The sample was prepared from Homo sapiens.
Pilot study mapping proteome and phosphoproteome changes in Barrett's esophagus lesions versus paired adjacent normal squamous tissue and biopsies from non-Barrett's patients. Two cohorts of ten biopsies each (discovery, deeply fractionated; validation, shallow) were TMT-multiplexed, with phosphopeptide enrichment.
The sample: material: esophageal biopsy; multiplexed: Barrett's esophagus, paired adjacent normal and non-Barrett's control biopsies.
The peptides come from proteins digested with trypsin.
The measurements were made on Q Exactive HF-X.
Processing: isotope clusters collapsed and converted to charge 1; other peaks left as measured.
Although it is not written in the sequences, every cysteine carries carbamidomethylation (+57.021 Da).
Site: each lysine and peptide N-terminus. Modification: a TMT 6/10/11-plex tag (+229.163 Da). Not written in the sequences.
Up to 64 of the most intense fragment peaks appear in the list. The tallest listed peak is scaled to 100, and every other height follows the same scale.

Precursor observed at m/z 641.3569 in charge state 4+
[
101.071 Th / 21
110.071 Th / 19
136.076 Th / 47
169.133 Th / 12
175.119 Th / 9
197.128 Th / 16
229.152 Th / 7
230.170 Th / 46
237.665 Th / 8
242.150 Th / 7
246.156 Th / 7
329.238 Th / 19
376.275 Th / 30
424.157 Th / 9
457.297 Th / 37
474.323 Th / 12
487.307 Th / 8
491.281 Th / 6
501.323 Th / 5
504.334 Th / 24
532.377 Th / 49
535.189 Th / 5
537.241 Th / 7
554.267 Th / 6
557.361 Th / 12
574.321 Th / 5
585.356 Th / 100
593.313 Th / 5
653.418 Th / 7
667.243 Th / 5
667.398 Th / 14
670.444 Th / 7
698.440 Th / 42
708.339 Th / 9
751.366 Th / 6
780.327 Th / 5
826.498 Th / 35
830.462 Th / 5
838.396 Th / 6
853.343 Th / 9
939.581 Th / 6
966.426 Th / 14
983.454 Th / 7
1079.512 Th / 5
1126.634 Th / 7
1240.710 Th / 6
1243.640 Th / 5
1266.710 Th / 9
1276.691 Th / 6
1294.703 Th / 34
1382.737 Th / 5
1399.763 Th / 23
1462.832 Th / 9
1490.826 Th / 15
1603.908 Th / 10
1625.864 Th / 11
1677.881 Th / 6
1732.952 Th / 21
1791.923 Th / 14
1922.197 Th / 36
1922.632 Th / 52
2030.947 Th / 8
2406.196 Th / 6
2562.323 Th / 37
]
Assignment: AYEDQTKPVLEYYQK
Certainty: high
Other contenders: none in contention
Modifications: only the fixed ones | Molecular formula: C110[13C]12H187N22[15N]3O34 | Bond coverage: 9 of 14 | Taxon: Homo sapiens | Precursor neutral mass: 2561.398 Da | Order taken from the database: A1-E3, Q5-K7, P8-V9
Annotation: 376.275: y1, 504.334: y2, 667.398: y3, 830.462: y4, 593.313: b3, 708.339: b4, 1294.703: b7, 1490.826: b9, 1603.908: b10, 1732.952: b11, 487.307: y2-NH3, 1276.691: b7-H2O, 1266.710: a7, 1462.832: a9, 101.071: immonium Q, 136.076: immonium Y, 230.170: whole tag